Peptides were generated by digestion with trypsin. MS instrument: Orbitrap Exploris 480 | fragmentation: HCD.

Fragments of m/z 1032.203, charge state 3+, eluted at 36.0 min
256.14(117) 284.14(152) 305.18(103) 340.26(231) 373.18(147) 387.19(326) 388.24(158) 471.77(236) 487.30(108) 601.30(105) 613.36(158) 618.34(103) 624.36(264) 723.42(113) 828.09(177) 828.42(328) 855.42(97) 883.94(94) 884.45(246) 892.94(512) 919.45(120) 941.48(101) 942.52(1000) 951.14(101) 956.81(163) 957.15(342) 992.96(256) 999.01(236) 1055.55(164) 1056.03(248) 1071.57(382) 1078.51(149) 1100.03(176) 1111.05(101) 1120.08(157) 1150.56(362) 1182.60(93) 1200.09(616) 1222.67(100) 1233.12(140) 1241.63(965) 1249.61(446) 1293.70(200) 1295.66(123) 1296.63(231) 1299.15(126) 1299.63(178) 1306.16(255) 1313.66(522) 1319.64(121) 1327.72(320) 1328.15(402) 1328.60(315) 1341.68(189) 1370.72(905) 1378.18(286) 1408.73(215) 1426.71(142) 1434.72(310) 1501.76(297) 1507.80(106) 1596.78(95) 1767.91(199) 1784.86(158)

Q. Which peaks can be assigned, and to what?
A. [(388.24, "y3 +VNR"), (487.30, "y4 +V"), (624.36, "y5 +H"), (723.42, "y6 +V"), (1222.67, "y11"), (1293.70, "y12 +A"), (1408.73, "y13 +D"), (1507.80, "y14 +V"), (1767.91, "y16 +PY"), (884.45, "y16^2+"), (941.48, "y17^2+ +N"), (999.01, "y18^2+ +D"), (1055.55, "y19^2+ +I"), (1241.63, "y22^2+ +PFQ"), (1299.15, "y23^2+ +D"), (1378.18, "y25^2+ +TG"), (1434.72, "y26^2+ +L"), (956.81, "y26^3+"), (340.26, "b3 +IIL"), (613.36, "b6 +TGD"), (1111.05, "y20-NH3^2+"), (1233.12, "y22-NH3^2+"), (1784.86, "b16-NH3"), (1295.66, "b24-H2O^2+"), (373.18, "internal-PFQ"), (387.19, "internal-LTGD"), (601.30, "internal-PFQID"), (957.15, "y26^3+ iso1")]

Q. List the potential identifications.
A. IILTGDPFQIDNPYVDATNNGLVHVVNR, 99%